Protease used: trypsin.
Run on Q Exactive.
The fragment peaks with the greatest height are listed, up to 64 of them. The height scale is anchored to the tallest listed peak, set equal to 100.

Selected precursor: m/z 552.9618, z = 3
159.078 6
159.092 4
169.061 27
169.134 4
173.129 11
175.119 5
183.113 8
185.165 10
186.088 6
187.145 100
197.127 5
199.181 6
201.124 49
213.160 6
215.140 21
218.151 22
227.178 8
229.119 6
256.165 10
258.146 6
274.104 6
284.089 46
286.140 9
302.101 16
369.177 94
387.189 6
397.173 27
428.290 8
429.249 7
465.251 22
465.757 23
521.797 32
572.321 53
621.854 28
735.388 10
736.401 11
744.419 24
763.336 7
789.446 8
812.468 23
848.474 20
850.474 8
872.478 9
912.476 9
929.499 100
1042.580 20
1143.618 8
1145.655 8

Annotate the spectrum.
y8 929.499
internal TI-CO 187.145
y10²⁺ 572.321
y2-NH3 201.124
b3-H2O 284.089
y9²⁺ 521.797
y11²⁺ 621.854
b4-H2O 397.173
b2-H2O 169.061
y6 744.419
y8²⁺ isotope 465.757
y2 218.151
y8²⁺ 465.251
internal TI 215.140
y9 1042.580
b3 302.101
internal IV-CO 185.165
y7 872.478
internal GDI 286.140
y8-NH3 912.476
y4 428.290
y10 1143.618
a3 274.104
internal GQ 186.088
internal IV 213.160
internal DI 229.119
a2 159.078
internal TI-H2O 197.127

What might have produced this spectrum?
EGDIVTIGQC[+57.0215]RPLAK
Est. probability: 0.99

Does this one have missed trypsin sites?
None were missed.

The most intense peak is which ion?
It is y8 at m/z 929.499: the last 8 residues (GQCRPLAK), charge 1+.